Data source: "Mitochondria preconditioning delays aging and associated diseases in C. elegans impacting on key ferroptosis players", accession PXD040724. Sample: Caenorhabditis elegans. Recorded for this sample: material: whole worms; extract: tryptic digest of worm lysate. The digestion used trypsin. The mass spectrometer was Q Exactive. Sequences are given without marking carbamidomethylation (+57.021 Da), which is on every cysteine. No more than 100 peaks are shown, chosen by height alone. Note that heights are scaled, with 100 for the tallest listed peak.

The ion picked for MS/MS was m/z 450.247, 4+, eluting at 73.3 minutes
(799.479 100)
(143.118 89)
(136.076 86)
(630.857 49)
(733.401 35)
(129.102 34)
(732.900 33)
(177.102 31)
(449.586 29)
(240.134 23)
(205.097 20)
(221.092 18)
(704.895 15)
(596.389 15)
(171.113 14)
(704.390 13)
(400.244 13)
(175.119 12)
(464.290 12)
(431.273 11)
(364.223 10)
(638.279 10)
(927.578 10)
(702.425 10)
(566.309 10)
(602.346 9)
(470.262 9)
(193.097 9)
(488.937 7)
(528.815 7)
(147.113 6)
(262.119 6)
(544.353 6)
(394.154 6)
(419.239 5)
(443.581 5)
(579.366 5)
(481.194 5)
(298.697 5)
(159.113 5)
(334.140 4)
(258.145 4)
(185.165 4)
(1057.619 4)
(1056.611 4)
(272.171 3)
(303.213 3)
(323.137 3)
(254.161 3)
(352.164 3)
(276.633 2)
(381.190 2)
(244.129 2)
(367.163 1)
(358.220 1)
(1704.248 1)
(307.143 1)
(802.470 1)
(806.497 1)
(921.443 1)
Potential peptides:
  GIYGFGFEKPSAIQKR 0.99
Chemical formula: C84H128N22O22 | Calculated mass: 1796.9574 Da | Share of listed intensity explained: 78% | Bonds covered: 13 of 15 | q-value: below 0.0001 | Taxon: Caenorhabditis elegans | Observed mass: 1796.959 Da
Matched peaks: 136.076 (imm(Y)); 143.118 (a2); 171.113 (b2); 175.119 (y1); 177.102 (internal-GF-CO); 193.097 (internal-YG-CO); 205.097 (internal-GF); 221.092 (internal-YG); 240.134 (internal-EK-H2O); 258.145 (internal-EK); 262.119 (internal-GFG); 303.213 (y2); 334.140 (internal-GFE); 352.164 (internal-FGF); 400.244 (y7++); 431.273 (y3); 464.290 (y8++); 488.937 (y13+++); 528.815 (y9++); 544.353 (y4); 602.346 (y10++); 630.857 (y11++); 702.425 (y6); 704.390 (y12++); 704.895 (y12++ 13C); 732.900 (y13++); 733.401 (y13++ 13C); 799.479 (y7); 927.578 (y8); 1056.611 (y9); 1057.619 (y9 13C)